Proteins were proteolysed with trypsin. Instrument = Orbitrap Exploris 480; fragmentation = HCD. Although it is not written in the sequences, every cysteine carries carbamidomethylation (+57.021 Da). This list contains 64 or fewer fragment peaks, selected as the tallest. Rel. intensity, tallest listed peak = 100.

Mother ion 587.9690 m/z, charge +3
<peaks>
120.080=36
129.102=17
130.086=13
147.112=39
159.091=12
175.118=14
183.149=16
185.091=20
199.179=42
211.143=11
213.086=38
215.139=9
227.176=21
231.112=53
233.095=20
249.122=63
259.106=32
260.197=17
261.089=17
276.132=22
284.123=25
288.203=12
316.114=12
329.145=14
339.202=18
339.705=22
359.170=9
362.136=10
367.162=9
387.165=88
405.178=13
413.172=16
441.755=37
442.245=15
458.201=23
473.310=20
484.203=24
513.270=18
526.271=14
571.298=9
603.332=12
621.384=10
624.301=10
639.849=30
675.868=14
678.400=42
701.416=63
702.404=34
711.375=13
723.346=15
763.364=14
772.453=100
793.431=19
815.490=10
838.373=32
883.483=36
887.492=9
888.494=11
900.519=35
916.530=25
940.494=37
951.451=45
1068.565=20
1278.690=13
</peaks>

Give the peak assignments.
175.118 -> y1 +R, 288.203 -> y2 +I, 621.384 -> y5 +PHV, 678.400 -> y6 +G, 339.705 -> y6++, 793.431 -> y7 +D, 940.494 -> y8 +F, 1068.565 -> y9 +Q, 1278.690 -> y11 +PL, 639.849 -> y11++, 213.086 -> b2 +PD, 284.123 -> b3 +A, 484.203 -> b5 +EA, 526.271 -> y9-NH3++, 951.451 -> b9-H2O, 185.091 -> a2, 316.114 -> internal DAE, 339.202 -> internal PLQ, 120.080 -> F immonium

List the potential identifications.
PDAEAPLQFDGPHVIR
Confidence in the match: 0.99

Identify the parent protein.
Nucleosome assembly protein 1-like 1 (nap-1, Q19007), residues 183 to 198.